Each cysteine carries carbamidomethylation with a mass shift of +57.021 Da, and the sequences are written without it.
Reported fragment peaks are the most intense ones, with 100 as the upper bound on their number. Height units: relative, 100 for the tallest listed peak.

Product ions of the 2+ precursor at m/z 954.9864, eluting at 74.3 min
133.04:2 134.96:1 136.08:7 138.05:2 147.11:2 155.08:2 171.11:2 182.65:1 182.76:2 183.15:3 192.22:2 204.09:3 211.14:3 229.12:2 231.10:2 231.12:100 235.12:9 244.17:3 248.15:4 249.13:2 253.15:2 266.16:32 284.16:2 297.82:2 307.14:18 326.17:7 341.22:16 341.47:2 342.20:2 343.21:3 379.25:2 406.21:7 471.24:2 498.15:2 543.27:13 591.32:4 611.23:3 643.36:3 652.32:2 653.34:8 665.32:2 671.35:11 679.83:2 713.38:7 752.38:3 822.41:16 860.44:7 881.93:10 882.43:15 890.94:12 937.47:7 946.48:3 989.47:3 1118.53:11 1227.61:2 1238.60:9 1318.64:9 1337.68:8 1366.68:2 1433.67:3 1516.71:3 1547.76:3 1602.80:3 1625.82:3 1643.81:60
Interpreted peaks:
| m/z | ion |
|---|---|
| 147.11 | y1 |
| 307.14 | y2 |
| 406.21 | y3 |
| 543.27 | y4 |
| 713.38 | y6 |
| 860.44 | y7 |
| 989.47 | y8 |
| 1118.53 | y9 |
| 1318.64 | y11 |
| 1433.67 | y12 |
| 1643.81 | y14 |
| 822.41 | y14^2+ |
| 890.94 | y15^2+ |
| 266.16 | b2 |
| 591.32 | b5 |
| 1366.68 | b12 |
| 752.38 | b13^2+ |
| 881.93 | b15^2+ |
| 882.43 | y15-NH3^2+ |
| 248.15 | b2-H2O |
| 249.13 | b2-NH3 |
| 946.48 | prec-NH3^2+ |
| 171.11 | internal GL |
| 183.15 | internal PL-CO |
| 211.14 | internal PL |
| 229.12 | internal LD |
| 235.12 | internal HP |
| 326.17 | internal PLD |
| 133.04 | imm. C(cam) |
Possible peptides:
1. KHPLDSIEEFGLHVCK, 99%
PTMs: only the fixed ones
Molecular formula: C85H133N23O25S
Calculated monoisotopic mass: 1907.9564 Da
Precursor error: +1.0 ppm
Cleavages seen: 12 of 15
Source protein: Uricase (NEMVEDRAFT_v1g175574, A7SYI1)
Location: 74-89
Taxon: Nematostella vectensis
Neutral mass: 1907.958 Da
Order taken from the database: P3-L4, S6-I7, G11-L12

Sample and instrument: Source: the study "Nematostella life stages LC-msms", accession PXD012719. The sample under study is from Nematostella vectensis. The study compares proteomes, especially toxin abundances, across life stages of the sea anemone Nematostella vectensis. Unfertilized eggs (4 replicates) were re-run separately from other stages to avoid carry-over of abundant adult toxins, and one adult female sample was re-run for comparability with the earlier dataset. The digestion used trypsin. Note that the data were acquired on Q Exactive with HCD fragmentation.